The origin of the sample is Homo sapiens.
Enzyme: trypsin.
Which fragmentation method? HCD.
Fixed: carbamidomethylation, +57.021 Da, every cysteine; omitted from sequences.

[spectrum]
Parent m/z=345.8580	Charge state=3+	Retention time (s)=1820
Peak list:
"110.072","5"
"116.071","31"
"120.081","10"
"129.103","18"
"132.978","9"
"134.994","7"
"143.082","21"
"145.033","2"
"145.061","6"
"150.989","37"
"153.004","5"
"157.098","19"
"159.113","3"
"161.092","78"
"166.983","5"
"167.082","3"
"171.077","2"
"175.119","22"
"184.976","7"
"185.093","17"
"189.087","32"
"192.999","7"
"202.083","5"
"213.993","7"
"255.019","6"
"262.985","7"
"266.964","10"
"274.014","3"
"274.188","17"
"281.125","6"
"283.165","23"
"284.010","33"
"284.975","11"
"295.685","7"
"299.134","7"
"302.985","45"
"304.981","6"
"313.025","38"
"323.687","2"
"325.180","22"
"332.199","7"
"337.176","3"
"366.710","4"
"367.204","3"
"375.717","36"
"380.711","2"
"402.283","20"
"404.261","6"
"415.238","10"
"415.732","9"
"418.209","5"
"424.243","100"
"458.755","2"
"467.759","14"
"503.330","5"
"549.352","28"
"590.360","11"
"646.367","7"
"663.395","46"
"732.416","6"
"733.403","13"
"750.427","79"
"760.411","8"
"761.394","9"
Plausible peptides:
#1 TSPSNFKVR	0.99
Modified residues: none | Elemental formula: C45H74N14O14 | Monoisotopic mass: 1034.5509 Da | Precursor error: +1.2 ppm | Explained intensity: 61% | Bonds covered: 8 of 8 | Species: Homo sapiens
Fragment ions: y1 +R (175.119), y2 +V (274.188), y3 +K (402.283), y4 +F (549.352), y5 +N (663.395), y5++ (332.199), y6 +S (750.427), y6++ (375.717), y7++ +P (424.243), y7+++ (283.165), y8++ +S (467.759), b2 +TS (189.087), y5-NH3 (646.367), y5-NH3++ (323.687), y6-H2O (732.416), y6-NH3 (733.403), y6-H2O++ (366.710), y6-NH3++ (367.204), y7-H2O++ (415.238), y7-NH3++ (415.732), y8-H2O++ (458.755), b2-H2O (171.077), a2 (161.092), SP-CO internal (157.098), SP-H2O internal (167.082), SP internal (185.093), SN internal (202.083), PSN-H2O internal (281.125), PSN internal (299.134), F immonium (120.081)